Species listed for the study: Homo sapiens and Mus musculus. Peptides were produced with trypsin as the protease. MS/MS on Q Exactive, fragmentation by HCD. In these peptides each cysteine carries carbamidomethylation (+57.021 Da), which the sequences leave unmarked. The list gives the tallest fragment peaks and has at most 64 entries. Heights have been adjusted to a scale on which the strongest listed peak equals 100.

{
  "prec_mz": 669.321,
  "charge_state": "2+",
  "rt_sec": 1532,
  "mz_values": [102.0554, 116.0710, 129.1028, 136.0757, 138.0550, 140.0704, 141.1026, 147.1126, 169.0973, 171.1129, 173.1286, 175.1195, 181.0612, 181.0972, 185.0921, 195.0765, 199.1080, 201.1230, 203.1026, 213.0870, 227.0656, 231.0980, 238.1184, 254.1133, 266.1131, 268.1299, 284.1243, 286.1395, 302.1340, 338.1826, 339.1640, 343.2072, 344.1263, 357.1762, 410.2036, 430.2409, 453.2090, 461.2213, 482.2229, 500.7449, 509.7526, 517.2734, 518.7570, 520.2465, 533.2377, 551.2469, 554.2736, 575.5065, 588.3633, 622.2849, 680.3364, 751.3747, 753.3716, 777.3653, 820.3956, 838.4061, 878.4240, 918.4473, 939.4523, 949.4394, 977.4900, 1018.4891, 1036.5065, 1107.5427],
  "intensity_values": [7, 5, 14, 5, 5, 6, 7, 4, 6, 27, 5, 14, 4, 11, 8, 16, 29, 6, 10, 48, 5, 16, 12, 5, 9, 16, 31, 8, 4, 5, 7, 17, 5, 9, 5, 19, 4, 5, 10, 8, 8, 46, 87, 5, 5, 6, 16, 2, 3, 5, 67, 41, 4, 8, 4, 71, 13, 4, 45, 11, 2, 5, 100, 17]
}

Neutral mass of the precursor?
M = (m/z − 1.00728) × 2 = 1336.627 Da.

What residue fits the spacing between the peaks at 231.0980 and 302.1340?
gap=71.0360; residue=alanine (A); residue mass=71.0371

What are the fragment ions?
mz,ion
175.1195,y1
343.2072,y3
430.2409,y4
517.2734,y5
680.3364,y6
751.3747,y7
838.4061,y8
939.4523,y9
1036.5065,y10
518.7570,y10 2+
1107.5427,y11
554.2736,y11 2+
231.0980,b2
302.1340,b3
820.3956,y8-H2O
461.2213,y9-H2O 2+
1018.4891,y10-H2O
509.7526,y10-H2O 2+
213.0870,b2-H2O
284.1243,b3-H2O
482.2229,b5-H2O
102.0554,a1
203.1026,a2
141.1026,internal AP-CO
169.0973,internal AP
171.1129,internal PT-CO
181.0972,internal PT-H2O
185.0921,internal SP
199.1080,internal PT
268.1299,internal PTS-H2O
286.1395,internal PTS
357.1762,internal APTS
136.0757,imm(Y)

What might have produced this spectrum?
ETAPTSAYSSPAR
Probability correct: 0.99